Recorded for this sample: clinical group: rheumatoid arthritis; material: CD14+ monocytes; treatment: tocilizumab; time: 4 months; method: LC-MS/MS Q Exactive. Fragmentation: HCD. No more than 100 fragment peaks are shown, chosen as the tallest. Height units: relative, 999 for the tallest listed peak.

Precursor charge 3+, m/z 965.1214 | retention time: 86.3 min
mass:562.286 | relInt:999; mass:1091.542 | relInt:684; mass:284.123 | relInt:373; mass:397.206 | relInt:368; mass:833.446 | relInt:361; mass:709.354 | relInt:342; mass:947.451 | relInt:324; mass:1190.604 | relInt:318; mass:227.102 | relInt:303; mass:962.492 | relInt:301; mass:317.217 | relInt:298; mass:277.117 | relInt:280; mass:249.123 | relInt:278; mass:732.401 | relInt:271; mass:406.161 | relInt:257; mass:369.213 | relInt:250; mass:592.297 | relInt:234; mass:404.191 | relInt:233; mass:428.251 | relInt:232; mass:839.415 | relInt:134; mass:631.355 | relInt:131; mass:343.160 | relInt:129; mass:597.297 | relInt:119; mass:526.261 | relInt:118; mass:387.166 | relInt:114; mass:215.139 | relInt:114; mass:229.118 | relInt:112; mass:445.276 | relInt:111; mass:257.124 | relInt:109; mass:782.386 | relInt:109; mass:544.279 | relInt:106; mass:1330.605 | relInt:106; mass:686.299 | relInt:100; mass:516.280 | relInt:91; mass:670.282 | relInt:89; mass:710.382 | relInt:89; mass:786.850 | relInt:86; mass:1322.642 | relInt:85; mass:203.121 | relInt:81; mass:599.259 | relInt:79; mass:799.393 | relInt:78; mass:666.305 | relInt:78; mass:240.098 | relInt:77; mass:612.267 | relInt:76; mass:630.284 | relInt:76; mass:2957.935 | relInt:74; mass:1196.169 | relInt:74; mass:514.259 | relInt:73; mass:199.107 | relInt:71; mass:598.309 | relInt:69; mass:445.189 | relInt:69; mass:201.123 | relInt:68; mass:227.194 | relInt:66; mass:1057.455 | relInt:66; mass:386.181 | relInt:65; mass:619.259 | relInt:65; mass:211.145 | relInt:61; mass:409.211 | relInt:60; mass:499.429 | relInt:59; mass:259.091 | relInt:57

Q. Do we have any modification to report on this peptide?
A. Negative.

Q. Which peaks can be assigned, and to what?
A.
- y3 +GLK, 317.22
- y4 +Q, 445.28
- y5 +W, 631.36
- y6 +T, 732.40
- y7 +T, 833.45
- y8 +E, 962.49
- y9 +E, 1091.54
- y10 +V, 1190.60
- y13²⁺ +LEM, 782.39
- b2 +FE, 277.12
- b3 +E, 406.16
- b11²⁺, 630.28
- b12 +A, 1330.61
- b14²⁺ +LE, 786.85
- y4-NH3, 428.25
- a2, 249.12
- int. DPA, 284.12
- int. EVN, 343.16
- int. PAKND, 526.26
- int. PAKNDA, 597.30

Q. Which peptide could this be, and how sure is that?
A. FEEVNDPAKNDALEMVEETTWQGLK (confidence 0.99)

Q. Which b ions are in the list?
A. b2, b3, b11, b12 and b14.

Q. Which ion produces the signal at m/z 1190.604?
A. The ion y10 accounts for m/z 1190.604: the last 10 residues (VEETTWQGLK), charge 1+.

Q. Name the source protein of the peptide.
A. Very long-chain specific acyl-CoA dehydrogenase, mitochondrial (ACADVL, P49748), residues 113 to 137.

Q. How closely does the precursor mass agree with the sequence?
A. Referenced to the computed m/z of 965.1235, the error is -2.2 ppm.